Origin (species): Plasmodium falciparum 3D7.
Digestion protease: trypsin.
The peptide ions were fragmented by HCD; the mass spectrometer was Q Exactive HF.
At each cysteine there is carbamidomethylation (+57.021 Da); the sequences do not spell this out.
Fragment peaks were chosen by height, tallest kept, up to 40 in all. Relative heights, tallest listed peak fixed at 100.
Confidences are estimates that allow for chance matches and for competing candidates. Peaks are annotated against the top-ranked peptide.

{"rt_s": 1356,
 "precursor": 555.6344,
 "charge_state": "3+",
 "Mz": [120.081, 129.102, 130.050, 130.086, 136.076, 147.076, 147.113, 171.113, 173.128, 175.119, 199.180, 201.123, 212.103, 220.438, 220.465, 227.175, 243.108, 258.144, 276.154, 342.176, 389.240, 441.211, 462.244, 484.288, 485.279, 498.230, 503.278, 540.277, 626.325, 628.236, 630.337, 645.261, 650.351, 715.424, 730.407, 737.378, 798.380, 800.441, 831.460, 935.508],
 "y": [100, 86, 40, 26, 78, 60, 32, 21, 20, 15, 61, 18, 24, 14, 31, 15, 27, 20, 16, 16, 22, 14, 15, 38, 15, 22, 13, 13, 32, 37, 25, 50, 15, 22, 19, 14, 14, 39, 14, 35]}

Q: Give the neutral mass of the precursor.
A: (m/z − 1.00728) × 3 = 1663.881 Da.

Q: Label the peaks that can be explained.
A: 120.081: imm F | 129.102: y1-H2O | 130.086: y1-NH3 | 147.113: y1 | 258.144: y2-H2O | 276.154: y2 | 342.176: internal NQV | 389.240: y3 | 441.211: internal PTNQ | 485.279: b5-H2O | 503.278: b5 | 540.277: internal PTNQV | 650.351: b6 | 730.407: y6 | 737.378: b7 | 831.460: y7

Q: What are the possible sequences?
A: KSLSSFSPTNQVIEK
Match probability: 0.99

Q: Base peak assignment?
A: The ion observed at m/z 120.081 is imm F. It represents the immonium ion of phenylalanine.

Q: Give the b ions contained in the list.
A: b5, b6 and b7.

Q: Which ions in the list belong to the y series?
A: y1, y2, y3, y6 and y7.